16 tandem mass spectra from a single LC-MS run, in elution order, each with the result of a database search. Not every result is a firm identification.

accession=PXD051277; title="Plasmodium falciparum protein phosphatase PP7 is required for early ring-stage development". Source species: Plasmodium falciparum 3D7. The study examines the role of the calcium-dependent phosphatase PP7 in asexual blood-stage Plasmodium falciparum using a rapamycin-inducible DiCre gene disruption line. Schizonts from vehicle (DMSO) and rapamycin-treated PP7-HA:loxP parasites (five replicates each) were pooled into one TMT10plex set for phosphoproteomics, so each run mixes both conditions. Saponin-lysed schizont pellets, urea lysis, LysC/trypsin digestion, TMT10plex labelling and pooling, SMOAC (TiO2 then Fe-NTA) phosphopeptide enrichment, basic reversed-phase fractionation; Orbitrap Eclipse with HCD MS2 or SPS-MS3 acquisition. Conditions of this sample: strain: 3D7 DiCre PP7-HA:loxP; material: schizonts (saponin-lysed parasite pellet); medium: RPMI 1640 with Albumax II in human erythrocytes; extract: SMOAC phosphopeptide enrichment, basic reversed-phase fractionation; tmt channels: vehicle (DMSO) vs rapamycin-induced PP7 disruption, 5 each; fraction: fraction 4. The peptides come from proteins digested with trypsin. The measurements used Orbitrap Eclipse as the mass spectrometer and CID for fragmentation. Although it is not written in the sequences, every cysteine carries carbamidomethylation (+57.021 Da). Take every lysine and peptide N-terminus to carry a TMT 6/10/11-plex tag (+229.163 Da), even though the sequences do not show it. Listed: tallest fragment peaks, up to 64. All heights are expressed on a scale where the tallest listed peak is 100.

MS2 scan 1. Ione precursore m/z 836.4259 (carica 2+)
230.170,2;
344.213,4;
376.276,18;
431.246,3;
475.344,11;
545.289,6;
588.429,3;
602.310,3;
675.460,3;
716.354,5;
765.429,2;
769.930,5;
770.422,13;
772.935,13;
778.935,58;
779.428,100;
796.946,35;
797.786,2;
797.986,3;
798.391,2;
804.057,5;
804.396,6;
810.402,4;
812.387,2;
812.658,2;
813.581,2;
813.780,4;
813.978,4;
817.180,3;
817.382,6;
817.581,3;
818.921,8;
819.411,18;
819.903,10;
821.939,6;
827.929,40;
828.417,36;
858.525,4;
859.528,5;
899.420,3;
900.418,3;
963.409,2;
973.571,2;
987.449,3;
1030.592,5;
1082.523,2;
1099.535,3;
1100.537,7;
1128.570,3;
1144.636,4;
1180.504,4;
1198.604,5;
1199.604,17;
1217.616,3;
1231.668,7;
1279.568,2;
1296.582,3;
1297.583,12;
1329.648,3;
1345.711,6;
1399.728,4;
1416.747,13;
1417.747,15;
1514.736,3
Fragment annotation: y1 +K 376.276 | y2 +V 475.344 | y3 +I 588.429 | y4 +S 675.460 | b1 +N 344.213 | b2 +S 431.246 | b3 +N 545.289 | b4 +G 602.310 | b5 +N 716.354 | b10 1296.582 | y6-H3PO4 858.525 | b7-H3PO4 899.420 | b9-H3PO4 1099.535 | b10-H3PO4 1198.604 | whole tag 230.170 | y6-H3PO4 13C 859.528 | b7-H3PO4 13C 900.418
Proposed peptide: NSNGNS[+79.9663]NSIVK, secure, 98%
Error: -1.3 ppm
Matched intensity: 14%
Bonds covered: 9 of 10
Protein: Protein transport protein Sec61 subunit beta (PF3D7_0821800, C0H4W6)

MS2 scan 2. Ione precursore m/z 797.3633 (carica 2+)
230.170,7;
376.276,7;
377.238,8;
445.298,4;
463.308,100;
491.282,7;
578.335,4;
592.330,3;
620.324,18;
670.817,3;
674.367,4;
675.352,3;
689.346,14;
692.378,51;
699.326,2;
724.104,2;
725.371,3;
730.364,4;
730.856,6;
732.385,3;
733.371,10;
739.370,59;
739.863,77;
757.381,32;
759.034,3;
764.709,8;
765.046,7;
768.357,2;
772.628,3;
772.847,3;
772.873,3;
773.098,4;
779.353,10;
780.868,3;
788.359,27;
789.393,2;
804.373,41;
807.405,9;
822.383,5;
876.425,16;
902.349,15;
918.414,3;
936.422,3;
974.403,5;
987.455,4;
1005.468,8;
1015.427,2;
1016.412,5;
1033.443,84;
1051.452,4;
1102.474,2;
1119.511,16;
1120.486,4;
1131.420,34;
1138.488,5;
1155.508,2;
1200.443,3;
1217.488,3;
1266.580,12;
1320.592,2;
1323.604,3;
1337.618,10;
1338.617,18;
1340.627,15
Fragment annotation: y1 +K 376.276 | y2 +S 463.308 | y3 +D 578.335 | y4 +N 692.378 | y5 +D 807.405 | y6 +S[+79.9663] 974.403 | y8 +NE 1217.488 | b1 +F 377.238 | b2 +N 491.282 | b3 +E 620.324 | b5 +S[+79.9663]D 902.349 | b7 +ND 1131.420 | y2-H2O 445.298 | y4-H2O 674.367 | y4-NH3 675.352 | y5-H2O 789.393 | y6-H3PO4 876.425 | y7-H3PO4 1005.468 | y8-H3PO4 1119.511 | b4-H3PO4 689.346 | b5-H3PO4 804.373 | b6-H3PO4 918.414 | b7-H3PO4 1033.443 | b8-H2O 1200.443 | a3 592.330 | precursor-H2O++ 788.359 | whole tag 230.170
Proposed peptide: FNES[+79.9663]DNDSK, secure, 99%
Error: -0.3 ppm
Matched intensity: 59%
Bonds covered: 8 of 8
Protein: U4/U6.U5 tri-snRNP-associated protein 2, putative (PF3D7_1317000, Q8I6Z8)

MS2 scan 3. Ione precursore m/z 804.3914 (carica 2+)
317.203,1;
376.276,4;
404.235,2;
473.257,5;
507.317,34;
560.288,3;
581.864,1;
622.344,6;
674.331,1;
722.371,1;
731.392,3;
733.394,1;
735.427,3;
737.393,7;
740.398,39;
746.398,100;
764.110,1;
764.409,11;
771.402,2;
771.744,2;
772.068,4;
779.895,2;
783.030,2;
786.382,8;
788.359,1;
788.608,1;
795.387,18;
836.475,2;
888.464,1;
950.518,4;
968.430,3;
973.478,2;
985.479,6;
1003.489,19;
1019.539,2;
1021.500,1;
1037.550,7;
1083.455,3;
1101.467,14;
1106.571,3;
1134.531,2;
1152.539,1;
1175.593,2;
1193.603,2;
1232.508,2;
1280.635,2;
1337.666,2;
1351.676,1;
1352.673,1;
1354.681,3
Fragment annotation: y1 +K 376.276 | y2 +M 507.317 | y3 +D 622.344 | y4 +I 735.427 | y5 +T 836.475 | y6 +N 950.518 | y7 +S 1037.550 | b1 +S 317.203 | b2 +S 404.235 | b8 1101.467 | b9 +M 1232.508 | y7-H2O 1019.539 | y8-H3PO4 1106.571 | y9-H3PO4 1193.603 | b3-H3PO4 473.257 | b4-H3PO4 560.288 | b5-H3PO4 674.331 | b7-H3PO4 888.464 | b7-H2O 968.430 | b8-H3PO4 1003.489 | b8-H2O 1083.455 | b9-H3PO4 1134.531 | precursor-H2O++ 795.387
Proposed peptide: SSS[+79.9663]SNTIDMK, probable, 90% or SSSS[+79.9663]NTIDMK, outside chance, 5%
The site of the modification is ambiguous.
Error: +0.2 ppm
Matched intensity: 40%
Bonds covered: 9 of 9
Protein: MATH and LRR domain-containing protein PFE0570w (PFE0570w, Q8I3Z1)

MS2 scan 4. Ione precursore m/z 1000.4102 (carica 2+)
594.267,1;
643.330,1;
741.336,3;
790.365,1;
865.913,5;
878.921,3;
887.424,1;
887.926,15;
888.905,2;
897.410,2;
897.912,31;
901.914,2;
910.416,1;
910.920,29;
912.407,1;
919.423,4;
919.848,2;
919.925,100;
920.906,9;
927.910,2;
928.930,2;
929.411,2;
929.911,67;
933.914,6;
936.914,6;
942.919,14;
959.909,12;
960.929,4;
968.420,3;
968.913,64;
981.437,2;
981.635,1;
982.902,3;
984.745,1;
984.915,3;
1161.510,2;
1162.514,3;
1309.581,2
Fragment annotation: y5 594.267 | y6 +F 741.336 | y8 +TS 929.411 | b3 +SYY 643.330 | b4 +M[+15.9949] 790.365 | b8-H3PO4 1161.510
Proposed peptide: SYYM[+15.9949]S[+79.9663]NTSFSQM[+15.9949]GR, probable, 85% or anything else, outside chance, 15%
Error: +0.1 ppm
Matched intensity: 3%
Bonds covered: 5 of 13
Protein: SNF2 helicase, putative (PF3D7_0624600, C6KT82)

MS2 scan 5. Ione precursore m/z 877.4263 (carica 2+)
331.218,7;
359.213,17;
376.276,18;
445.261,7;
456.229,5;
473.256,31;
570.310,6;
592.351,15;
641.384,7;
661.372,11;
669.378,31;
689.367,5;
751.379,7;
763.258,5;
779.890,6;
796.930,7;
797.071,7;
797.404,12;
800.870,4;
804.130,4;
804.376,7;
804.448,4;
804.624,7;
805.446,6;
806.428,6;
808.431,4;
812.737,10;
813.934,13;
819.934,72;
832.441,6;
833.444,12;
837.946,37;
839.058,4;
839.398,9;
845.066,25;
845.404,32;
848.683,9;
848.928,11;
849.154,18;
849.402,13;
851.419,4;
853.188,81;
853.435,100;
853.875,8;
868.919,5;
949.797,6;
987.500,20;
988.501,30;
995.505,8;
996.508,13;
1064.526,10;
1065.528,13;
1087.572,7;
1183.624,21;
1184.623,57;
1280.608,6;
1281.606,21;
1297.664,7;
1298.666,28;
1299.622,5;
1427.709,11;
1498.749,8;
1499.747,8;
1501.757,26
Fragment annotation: y1 +K 376.276 | y3 +SE 592.351 | y8 1281.606 | b1 +E 359.213 | b2 +N 473.256 | b3 +P 570.310 | b4 +V 669.378 | b5 +Y 832.441 | b6 +Y 995.505 | y4-H3PO4 661.372 | y6-H3PO4 987.500 | y8-H3PO4 1183.624 | y9-H3PO4 1297.664 | b2-NH3 456.229 | b7-H3PO4 1064.526 | b9-H3PO4 1280.608 | a1 331.218 | a2 445.261 | a4 641.384 | a5 804.448 | precursor-NH3++ 868.919 | b7-H3PO4 13C 1065.528
Proposed peptide: ENPVYYS[+79.9663]SEK, secure, 98%
Error: +0.2 ppm
Matched intensity: 27%
Bonds covered: 8 of 9
Protein: non-specific serine/threonine protein kinase (PF3D7_0805700, C0H4R8)

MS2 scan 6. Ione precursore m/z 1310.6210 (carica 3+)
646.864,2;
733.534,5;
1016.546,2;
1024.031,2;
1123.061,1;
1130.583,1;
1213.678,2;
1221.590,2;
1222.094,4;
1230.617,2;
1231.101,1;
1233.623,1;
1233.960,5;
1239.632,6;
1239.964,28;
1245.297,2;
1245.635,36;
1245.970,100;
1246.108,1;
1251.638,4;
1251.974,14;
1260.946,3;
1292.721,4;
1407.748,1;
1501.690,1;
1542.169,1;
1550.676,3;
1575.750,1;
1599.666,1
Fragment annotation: y2 +KK 733.534 | y7 1292.721 | y7++ 646.864 | y8 +D 1407.748 | b7 1016.546 | b8 +N 1130.583
Proposed peptide: TENSLLENNS[+79.9663]NENKS[+79.9663]ETDNENSDKK, outside chance, 35% or TENSLLENNS[+79.9663]NENKSET[+79.9663]DNENSDKK, outside chance, 10% or TENSLLENNSNENKS[+79.9663]ET[+79.9663]DNENSDKK, outside chance, 10% or anything else, uncertain, 45%
The site of the modification is ambiguous.

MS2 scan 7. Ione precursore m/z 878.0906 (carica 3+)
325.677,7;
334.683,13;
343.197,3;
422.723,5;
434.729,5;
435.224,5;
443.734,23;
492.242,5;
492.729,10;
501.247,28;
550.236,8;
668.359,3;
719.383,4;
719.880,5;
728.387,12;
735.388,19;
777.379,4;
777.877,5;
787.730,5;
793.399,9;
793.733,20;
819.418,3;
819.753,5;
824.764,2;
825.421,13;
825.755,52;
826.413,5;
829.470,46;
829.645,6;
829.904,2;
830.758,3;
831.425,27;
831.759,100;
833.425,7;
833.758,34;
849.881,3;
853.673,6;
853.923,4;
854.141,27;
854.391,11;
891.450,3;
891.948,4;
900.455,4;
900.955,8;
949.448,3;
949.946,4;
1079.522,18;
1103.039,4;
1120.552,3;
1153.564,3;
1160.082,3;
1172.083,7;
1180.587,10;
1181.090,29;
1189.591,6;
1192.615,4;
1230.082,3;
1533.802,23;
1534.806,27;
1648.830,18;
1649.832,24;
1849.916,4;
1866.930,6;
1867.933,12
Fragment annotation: y7++ 492.729 | y8++ +D 550.236 | y12++ 777.379 | y15++ +QTD 949.448 | b4 735.388 | b7 +QTD 1079.522 | b8 +I 1192.615 | b11 +LLD 1533.802 | b12 +D 1648.830 | b14 +SN 1849.916 | y5-H3PO4++ 343.197 | y7-H3PO4++ 443.734 | y8-H3PO4++ 501.247 | y12-H3PO4++ 728.387 | y15-H3PO4++ 900.455 | b18-H3PO4++ 1180.587 | y12++ 13C 777.877 | y15-H3PO4++ 13C 900.955 | y15++ 13C 949.946 | b11 13C 1534.806 | b12 13C 1649.832
Proposed peptide: YNLDQTDILLDDSNS[+79.9663]ERRR, favoured, 75% or YNLDQTDILLDDS[+79.9663]NSERRR, outside chance, 15%
The site of the modification is ambiguous.
Protein: Patatin-like phospholipase, putative (PF3D7_0209100, O96176)

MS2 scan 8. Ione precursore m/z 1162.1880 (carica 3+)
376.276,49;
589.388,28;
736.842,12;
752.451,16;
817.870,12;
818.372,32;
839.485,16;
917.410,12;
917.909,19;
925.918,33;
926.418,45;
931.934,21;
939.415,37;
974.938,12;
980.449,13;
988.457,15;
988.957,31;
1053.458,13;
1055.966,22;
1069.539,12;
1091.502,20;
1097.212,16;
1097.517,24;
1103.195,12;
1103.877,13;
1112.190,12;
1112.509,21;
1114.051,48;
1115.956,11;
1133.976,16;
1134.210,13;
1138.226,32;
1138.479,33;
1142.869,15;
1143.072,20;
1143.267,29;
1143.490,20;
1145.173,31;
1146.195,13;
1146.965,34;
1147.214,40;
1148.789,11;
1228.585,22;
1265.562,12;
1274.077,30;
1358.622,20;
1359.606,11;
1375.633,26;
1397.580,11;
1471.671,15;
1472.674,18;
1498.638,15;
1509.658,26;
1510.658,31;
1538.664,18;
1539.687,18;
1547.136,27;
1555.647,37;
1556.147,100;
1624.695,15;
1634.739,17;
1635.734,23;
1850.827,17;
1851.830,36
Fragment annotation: y1 +K 376.276 | y3 +NV 589.388 | y4 +Y 752.451 | y5 +S 839.485 | y8 +CDN 1228.585 | y10 +NE 1471.671 | y11 +Y 1634.739 | y11++ 817.870 | y14++ +NNI 988.457 | b6 939.415 | b7 +N 1053.458 | b11 1509.658 | b14 +NNI 1850.827 | y14++ 13C 988.957 | y10 13C 1472.674 | b11 13C 1510.658 | y11 13C 1635.734 | b14 13C 1851.830
Proposed peptide: NSNS[+79.9663]NINNNDINNIYNECDNSYNVK, uncertain, 55% or NS[+79.9663]NSNINNNDINNIYNECDNSYNVK, outside chance, 35%
The site of the modification is ambiguous.
Protein: Mediator of RNA polymerase II transcription subunit 4, putative (PF3D7_1465200, Q8IKI6)

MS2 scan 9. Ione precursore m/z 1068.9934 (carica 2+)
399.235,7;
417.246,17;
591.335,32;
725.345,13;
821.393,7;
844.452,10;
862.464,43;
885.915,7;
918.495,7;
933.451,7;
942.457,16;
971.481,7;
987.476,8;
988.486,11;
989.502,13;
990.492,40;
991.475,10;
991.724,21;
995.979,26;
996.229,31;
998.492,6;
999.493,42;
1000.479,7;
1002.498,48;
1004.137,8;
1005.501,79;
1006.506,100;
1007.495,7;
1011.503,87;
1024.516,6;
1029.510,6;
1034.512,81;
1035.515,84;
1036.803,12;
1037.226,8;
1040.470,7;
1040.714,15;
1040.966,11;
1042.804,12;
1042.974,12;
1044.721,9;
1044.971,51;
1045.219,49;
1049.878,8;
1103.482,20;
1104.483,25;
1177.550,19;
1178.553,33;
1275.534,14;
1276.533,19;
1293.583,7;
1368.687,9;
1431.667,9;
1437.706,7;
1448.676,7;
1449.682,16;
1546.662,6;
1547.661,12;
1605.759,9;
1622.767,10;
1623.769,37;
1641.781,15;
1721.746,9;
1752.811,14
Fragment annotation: y3 +ELR 417.246 | y9 1103.482 | y11 +GD 1275.534 | y13 +RD 1546.662 | b3 +VFD 591.335 | b5 +RD 862.464 | b7 +GD 1034.512 | y3-H2O 399.235 | y9-H3PO4 1005.501 | y11-H3PO4 1177.550 | y13-H3PO4 1448.676 | b5-H2O 844.452 | b13-H3PO4 1622.767 | b7 13C 1035.515 | y9 13C 1104.483 | y11 13C 1276.533
Proposed peptide: VFDRDGDGYIS[+79.9663]ADELR, probable, 90%
Error: -0.2 ppm
Matched intensity: 34%
Bonds covered: 4 of 15
Protein: Calmodulin (CAM, P62203)

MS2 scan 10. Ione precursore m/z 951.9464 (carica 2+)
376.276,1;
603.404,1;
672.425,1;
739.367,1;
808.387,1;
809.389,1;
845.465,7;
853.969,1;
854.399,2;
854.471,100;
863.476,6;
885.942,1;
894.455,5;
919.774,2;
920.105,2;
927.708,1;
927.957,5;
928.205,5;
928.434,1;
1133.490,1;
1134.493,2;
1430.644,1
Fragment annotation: y1 +K 376.276 | y3 +NL 603.404 | b4 739.367 | b7 +S[+79.9663]QV 1133.490 | y4-H3PO4 672.425 | b5-H3PO4 808.387
Proposed peptide: SVCYS[+79.9663]QVS[+79.9663]NLK, probable, 85% or anything else, outside chance, 15%
Error: +0.9 ppm
Matched intensity: 5%
Bonds covered: 4 of 10
Protein: Uncharacterized protein (PF3D7_1435600, Q8ILA8)

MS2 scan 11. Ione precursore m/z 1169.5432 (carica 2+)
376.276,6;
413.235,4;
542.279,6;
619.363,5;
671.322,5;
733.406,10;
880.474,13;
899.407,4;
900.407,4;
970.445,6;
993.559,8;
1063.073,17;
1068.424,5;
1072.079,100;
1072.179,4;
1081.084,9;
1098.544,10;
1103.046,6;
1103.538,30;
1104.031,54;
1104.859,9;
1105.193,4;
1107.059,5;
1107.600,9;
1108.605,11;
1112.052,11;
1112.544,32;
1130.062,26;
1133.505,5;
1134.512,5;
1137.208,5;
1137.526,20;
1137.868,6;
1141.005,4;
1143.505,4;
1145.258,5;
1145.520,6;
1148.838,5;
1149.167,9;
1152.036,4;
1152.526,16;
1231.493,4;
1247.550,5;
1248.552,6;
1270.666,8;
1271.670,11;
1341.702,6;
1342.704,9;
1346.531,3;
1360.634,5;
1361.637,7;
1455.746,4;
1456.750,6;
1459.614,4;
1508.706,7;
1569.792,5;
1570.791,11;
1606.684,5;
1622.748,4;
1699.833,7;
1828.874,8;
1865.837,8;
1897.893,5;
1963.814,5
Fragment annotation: y1 +K 376.276 | y3 +NE 619.363 | y4 +N 733.406 | y5 +F 880.474 | y6 +L 993.559 | y7 +N 1107.600 | y8 +Y 1270.666 | y9 +A 1341.702 | y10 +N 1455.746 | y11 +N 1569.792 | b7 1068.424 | b8 +Y 1231.493 | b2-H3PO4 413.235 | b3-H3PO4 542.279 | b4-H3PO4 671.322 | b6-H3PO4 899.407 | b7-H3PO4 970.445 | b8-H3PO4 1133.505 | b9-H3PO4 1247.550 | b10-H3PO4 1360.634 | b6-H3PO4 13C 900.407 | y7 13C 1108.605 | b8-H3PO4 13C 1134.512 | b9-H3PO4 13C 1248.552 | y8 13C 1271.670 | y9 13C 1342.704 | b10-H3PO4 13C 1361.637 | y10 13C 1456.750
Proposed peptide: NS[+79.9663]EENNAYNLFNNEK, secure, 99%
Error: +1.6 ppm
Matched intensity: 28%
Bonds covered: 10 of 14
Protein: Transporter, putative (PF3D7_0305300, O97238)

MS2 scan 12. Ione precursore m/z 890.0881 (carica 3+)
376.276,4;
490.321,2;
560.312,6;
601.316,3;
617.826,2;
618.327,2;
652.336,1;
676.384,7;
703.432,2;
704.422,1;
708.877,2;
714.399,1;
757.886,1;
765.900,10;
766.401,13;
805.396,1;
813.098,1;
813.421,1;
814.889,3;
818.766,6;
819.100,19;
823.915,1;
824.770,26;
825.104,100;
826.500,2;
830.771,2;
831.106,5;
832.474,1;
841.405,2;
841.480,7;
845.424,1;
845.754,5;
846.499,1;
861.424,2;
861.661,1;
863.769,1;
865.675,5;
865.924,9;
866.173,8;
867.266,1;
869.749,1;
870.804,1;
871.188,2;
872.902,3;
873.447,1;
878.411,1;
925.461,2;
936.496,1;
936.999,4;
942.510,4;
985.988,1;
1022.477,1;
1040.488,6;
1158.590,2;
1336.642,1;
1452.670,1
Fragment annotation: y1 +K 376.276 | y2 +N 490.321 | y4 +NV 703.432 | y5 +E 832.474 | y7++ +RM 560.312 | y8++ +D 617.826 | y11++ +NLS[+79.9663] 814.889 | b6 925.461 | b7 +D 1040.488 | y9-H3PO4++ 652.336 | y10-H3PO4++ 708.877 | y11-H3PO4++ 765.900 | y14-H3PO4++ 936.496 | b4-H3PO4 601.316 | b5-H3PO4 714.399 | b7-H3PO4 942.510 | b7-H2O 1022.477 | b10-H3PO4 1336.642 | y8++ 13C 618.327 | y11-H3PO4++ 13C 766.401
Proposed peptide: TSNS[+79.9663]LLDNLS[+79.9663]DRMENVNK, uncertain, 55% or TS[+79.9663]NSLLDNLS[+79.9663]DRMENVNK, outside chance, 30% or T[+79.9663]SNSLLDNLS[+79.9663]DRMENVNK, outside chance, 10%
The site of the modification is ambiguous.
Protein: BET1-like protein, putative (PF3D7_1011200.1, Q8IJT3)

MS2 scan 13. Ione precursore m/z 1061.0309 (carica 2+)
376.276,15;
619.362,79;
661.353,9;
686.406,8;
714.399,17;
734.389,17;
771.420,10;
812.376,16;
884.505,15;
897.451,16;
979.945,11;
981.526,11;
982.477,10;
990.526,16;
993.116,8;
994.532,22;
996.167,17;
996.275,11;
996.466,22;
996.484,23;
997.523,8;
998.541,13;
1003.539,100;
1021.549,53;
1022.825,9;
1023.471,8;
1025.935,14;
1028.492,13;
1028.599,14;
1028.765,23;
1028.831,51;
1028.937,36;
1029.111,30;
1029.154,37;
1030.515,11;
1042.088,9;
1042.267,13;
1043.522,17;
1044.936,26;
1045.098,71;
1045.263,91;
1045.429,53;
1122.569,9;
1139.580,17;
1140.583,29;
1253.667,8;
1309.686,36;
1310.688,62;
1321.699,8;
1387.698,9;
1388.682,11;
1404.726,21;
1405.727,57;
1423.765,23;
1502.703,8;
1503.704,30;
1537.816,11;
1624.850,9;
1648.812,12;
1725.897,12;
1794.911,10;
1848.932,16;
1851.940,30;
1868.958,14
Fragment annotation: y1 +K 376.276 | y3 +NE 619.362 | y4 +D 734.389 | y5 +Y 897.451 | y7 +EL 1139.580 | y9 +GI 1309.686 | b5 812.376 | b7 +GI 982.477 | b11 1502.703 | b5-H3PO4 714.399 | b6-H3PO4 771.420 | b7-H3PO4 884.505 | b11-H3PO4 1404.726
Proposed peptide: STS[+79.9663]NIGIELYDNEK, uncertain, 45% or S[+79.9663]TSNIGIELYDNEK, outside chance, 35% or ST[+79.9663]SNIGIELYDNEK, outside chance, 15%
The site of the modification is ambiguous.
Protein: Myosin E, putative (PF3D7_0613900, C6KSY1)

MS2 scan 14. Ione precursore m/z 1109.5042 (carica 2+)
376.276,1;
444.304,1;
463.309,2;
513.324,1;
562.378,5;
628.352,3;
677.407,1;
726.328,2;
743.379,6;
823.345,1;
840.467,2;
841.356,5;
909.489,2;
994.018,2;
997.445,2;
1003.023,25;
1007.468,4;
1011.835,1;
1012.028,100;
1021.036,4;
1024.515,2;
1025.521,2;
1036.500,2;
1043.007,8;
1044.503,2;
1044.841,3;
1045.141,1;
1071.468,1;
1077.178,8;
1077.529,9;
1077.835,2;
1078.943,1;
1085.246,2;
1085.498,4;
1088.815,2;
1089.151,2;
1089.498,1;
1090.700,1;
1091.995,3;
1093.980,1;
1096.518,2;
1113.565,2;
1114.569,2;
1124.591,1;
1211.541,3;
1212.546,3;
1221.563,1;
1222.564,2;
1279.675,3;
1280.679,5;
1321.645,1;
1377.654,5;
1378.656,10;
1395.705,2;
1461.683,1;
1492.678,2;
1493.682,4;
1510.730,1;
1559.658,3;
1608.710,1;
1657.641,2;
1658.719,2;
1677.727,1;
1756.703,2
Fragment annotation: y1 +K 376.276 | y2 +S 463.309 | y3 +V 562.378 | y4 +D 677.407 | y5 +Y 840.467 | y6 +S[+79.9663] 1007.468 | y8 +VD 1221.563 | y10 +GV 1377.654 | y11 +D 1492.678 | b2 +TI 444.304 | b4 +S[+79.9663]D 726.328 | b5 +D 841.356 | b7 +GV 997.445 | b8 +V 1096.518 | b9 +D 1211.541 | y6-H3PO4 909.489 | y7-H3PO4 1024.515 | y10-H3PO4 1279.675 | y13-H2O 1756.703 | b3-H3PO4 513.324 | b4-H3PO4 628.352 | b5-H3PO4 743.379 | b5-H2O 823.345 | b9-H3PO4 1113.565 | y7-H3PO4 13C 1025.521 | b9-H3PO4 13C 1114.569 | b9 13C 1212.546
Proposed peptide: TIS[+79.9663]DDGVVDS[+79.9663]YDVSK, secure, 98%
Error: +1.9 ppm
Matched intensity: 23%
Bonds covered: 11 of 14
Protein: Mannose-6-phosphate isomerase, putative (PF3D7_0801800, Q8IAL6)

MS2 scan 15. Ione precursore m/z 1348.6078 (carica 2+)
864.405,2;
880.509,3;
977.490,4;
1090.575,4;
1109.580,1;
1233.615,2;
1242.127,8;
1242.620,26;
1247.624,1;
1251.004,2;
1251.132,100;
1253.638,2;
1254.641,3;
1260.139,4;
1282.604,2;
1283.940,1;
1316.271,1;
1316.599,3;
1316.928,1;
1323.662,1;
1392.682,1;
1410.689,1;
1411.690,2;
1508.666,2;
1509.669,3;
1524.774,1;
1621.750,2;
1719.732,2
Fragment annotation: y5 880.509 | y7 +ND 1109.580 | y11 1719.732 | b5 864.405 | b6 +I 977.490 | b7 +L 1090.575 | b8 +Y 1253.638 | y10-H3PO4 1508.666 | y11-H3PO4 1621.750 | b8 13C 1254.641 | y10-H3PO4 13C 1509.669
Proposed peptide: NEYNNILYS[+79.9663]S[+79.9663]NDYNNIK, probable, 90%
Error: +1.4 ppm
Matched intensity: 15%
Bonds covered: 6 of 16
Protein: Uncharacterized protein (PF3D7_0529800, Q8I3H0)

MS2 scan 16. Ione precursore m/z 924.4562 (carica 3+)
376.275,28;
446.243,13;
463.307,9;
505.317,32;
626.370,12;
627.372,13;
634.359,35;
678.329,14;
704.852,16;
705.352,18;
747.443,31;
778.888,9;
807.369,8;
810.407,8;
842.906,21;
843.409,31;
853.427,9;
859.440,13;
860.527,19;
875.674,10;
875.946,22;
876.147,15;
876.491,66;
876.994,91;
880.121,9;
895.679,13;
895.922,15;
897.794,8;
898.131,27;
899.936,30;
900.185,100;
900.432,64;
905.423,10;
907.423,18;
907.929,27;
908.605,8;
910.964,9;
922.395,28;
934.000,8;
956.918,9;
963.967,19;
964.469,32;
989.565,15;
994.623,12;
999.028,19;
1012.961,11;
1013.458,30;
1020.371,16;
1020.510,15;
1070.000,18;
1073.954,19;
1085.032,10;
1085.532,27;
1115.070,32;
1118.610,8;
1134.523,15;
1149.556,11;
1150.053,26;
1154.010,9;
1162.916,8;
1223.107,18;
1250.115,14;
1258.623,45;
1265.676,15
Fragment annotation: y1 +K 376.275 | y2 +E 505.317 | y3 +E 634.359 | y4 +I 747.443 | y5 +L 860.527 | y6 +E 989.565 | y7 +E 1118.610 | y8 +F 1265.676 | y10++ +KE 876.491 | y11++ +D 934.000 | b2 +SE 446.243 | b6 1020.371 | b12++ 1012.961 | b4-H3PO4 678.329 | b5-H3PO4 807.369 | b6-H3PO4 922.395 | b8-H3PO4++ 704.852 | b10-H3PO4++ 842.906 | b11-H3PO4++ 907.423 | b12-H3PO4++ 963.967 | b13-H3PO4++ 1020.510 | b14-H3PO4++ 1085.032 | b15-H3PO4++ 1149.556 | b8-H3PO4++ 13C 705.352 | b10-H3PO4++ 13C 843.409 | y10++ 13C 876.994 | b11-H3PO4++ 13C 907.929 | b12-H3PO4++ 13C 964.469 | b15-H3PO4++ 13C 1150.053
Proposed peptide: SEYS[+79.9663]EDKEFEELIEEK, probable, 95%
Error: +0.8 ppm
Matched intensity: 50%
Bonds covered: 11 of 15
Protein: Uncharacterized protein (PF3D7_0504800, C0H4C4)